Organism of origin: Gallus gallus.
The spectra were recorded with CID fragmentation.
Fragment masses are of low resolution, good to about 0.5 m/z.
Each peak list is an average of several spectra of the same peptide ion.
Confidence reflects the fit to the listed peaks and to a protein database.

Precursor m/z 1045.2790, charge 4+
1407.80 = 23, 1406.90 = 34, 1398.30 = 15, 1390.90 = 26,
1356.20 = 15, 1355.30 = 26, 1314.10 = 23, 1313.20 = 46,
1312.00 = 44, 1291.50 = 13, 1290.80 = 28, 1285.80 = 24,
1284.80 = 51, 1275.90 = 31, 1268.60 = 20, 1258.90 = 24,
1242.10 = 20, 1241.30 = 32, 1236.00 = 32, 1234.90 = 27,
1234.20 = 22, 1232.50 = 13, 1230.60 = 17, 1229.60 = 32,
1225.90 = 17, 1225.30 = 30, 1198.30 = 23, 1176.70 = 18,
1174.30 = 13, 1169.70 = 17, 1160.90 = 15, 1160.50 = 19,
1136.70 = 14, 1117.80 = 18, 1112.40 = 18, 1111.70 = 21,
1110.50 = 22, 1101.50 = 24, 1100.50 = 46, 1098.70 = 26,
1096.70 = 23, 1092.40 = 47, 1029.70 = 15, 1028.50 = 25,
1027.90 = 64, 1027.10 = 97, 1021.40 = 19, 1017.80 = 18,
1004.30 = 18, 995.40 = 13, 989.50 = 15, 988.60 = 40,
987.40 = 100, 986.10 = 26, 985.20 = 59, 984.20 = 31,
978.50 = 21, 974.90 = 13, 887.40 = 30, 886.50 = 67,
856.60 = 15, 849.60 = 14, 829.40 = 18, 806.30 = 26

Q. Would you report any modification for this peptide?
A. No modifications to list.

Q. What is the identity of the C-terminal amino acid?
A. That is arginine (R).

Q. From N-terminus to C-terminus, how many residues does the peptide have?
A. Its length is 37 residues.

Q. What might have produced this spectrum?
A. IKYTHNEAVITQAEVEEVHQFTPFHEITGGNAIVEAR [0.99]

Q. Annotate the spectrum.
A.
- y8, 829.40
- b15^2+, 849.60
- y9 or b7, 886.50
- y10, 987.40
- y10 13C, 988.60
- b26^3+, 1027.10
- b19^2+, 1096.70
- y11, 1100.50
- y11 13C, 1101.50
- b20^2+, 1160.50
- b10, 1169.70
- y21^2+, 1176.70
- b21-H2O^2+ or y33^3+, 1225.30
- y12, 1229.60
- y12 13C, 1230.60
- b21^2+, 1234.20
- y22^2+, 1241.30
- b22^2+, 1284.80
- y23^2+, 1290.80
- b35^3+, 1312.00
- y35^3+, 1313.20
- y24^2+, 1355.30
- y25^2+, 1390.90
- b24^2+, 1406.90